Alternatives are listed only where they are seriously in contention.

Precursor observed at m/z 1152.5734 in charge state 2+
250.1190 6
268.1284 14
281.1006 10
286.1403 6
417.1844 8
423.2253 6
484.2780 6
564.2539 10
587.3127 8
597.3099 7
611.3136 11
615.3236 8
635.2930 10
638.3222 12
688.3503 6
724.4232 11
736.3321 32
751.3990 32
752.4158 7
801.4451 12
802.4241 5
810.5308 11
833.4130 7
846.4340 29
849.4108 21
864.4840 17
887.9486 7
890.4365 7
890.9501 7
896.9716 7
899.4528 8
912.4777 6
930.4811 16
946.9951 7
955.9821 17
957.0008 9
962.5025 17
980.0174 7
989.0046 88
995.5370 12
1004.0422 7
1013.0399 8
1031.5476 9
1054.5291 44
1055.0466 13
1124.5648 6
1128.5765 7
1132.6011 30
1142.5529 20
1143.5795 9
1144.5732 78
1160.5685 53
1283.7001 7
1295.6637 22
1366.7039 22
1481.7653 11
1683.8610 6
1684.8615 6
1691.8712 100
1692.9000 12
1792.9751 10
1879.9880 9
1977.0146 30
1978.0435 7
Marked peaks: 281.10 (y2); 1144.57 (y10); 587.31 (b5); 688.35 (b6); 801.45 (b7); 930.48 (b8); 1160.57 (b10); 1683.86 (b15); 899.45 (b16^2); 955.98 (b17^2); 912.48 (b8-H2O); 1142.55 (b10-H2O); 833.41 (b15-H2O^2); 890.44 (b16-H2O^2); 947.00 (b17-H2O^2); 1143.58 (parent-H2O^2); 423.23 (internal PPDL); 638.32 (internal PPDLTN); 1684.86 (b15+i)
Peptide matches: {"TEKVETLETEPPDLTNILMM": "90%"}
Chemical formula: C99H166N22O36S2
Theoretical neutral mass: 2303.1277 Da
Matched intensity: 28%
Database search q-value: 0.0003
Protein: Patatin-like phospholipase family protein (MXAN_4295, Q1D4F3)
Residues: 223-242
Taxon: Myxococcus xanthus
Observed mass: 2303.132 Da
Termini: one end was not made by the enzyme
Stretches of unproven order: T1-E5, T9-E10, P11-T15

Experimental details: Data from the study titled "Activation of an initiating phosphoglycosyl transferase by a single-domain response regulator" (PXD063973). This sample is of Myxococcus xanthus DK 1622 origin. Protease: trypsin. Measured on Orbitrap Exploris 480 (HCD).